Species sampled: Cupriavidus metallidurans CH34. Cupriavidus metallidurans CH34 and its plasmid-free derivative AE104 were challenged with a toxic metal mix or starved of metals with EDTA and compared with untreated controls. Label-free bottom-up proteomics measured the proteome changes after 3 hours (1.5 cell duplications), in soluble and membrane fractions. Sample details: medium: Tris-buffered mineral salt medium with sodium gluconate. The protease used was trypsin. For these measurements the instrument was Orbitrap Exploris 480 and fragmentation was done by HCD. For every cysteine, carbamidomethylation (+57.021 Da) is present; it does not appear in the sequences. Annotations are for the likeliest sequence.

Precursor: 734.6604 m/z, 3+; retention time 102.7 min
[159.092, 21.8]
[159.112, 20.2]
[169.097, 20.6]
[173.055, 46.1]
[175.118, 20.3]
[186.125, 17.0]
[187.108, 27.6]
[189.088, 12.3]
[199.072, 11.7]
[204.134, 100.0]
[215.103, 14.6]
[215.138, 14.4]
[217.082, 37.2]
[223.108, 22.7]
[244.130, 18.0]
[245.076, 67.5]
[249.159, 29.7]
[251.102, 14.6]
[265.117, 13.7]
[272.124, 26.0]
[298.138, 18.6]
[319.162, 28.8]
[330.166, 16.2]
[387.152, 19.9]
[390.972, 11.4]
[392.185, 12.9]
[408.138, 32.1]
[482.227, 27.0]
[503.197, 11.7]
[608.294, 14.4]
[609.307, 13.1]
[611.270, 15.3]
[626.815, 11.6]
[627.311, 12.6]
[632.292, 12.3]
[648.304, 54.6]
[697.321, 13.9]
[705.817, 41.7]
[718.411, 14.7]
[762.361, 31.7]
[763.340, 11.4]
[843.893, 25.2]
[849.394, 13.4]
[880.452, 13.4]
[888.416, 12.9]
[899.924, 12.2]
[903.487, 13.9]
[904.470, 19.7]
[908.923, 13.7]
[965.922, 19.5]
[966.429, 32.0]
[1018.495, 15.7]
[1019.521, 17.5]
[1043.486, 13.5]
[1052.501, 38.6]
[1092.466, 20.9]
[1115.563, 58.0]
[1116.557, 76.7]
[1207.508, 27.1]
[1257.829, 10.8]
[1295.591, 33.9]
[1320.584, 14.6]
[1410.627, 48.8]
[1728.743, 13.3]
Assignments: 204.134 is y(2) +GK; 319.162 is y(3) +D; 482.227 is y(4) +Y; 611.270 is y(5) +E; 880.452 is y(7) +RI; 1052.501 is y(9) +GD; 1295.591 is y(11) +GW; 648.304 is y(11)++; 1410.627 is y(12) +D; 705.817 is y(12)++; 762.361 is y(13)++ +I; 843.893 is y(14)++ +Y; 965.922 is y(16)++ +DE; 173.055 is b(2) +DG; 272.124 is b(3) +V; 387.152 is b(4) +D; 186.125 is y(2)-H2O; 187.108 is y(2)-NH3; 244.130 is a(3); 215.103 is int VD; 217.082 is int DE-CO; 245.076 is int DE; 408.138 is int DEY; 159.092 is imm W; 966.429 is y(16)++ 13C
Call: DGVDEYIDGWGDRIEYDGK
Posterior probability: 99%
Other candidates: none close
Modifications: none
Formula: C96H136N24O36
Precursor mass error: +2.0 ppm
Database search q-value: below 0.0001
From protein: Lipopolysaccharide export system protein LptA (lptA, Q1LRN5)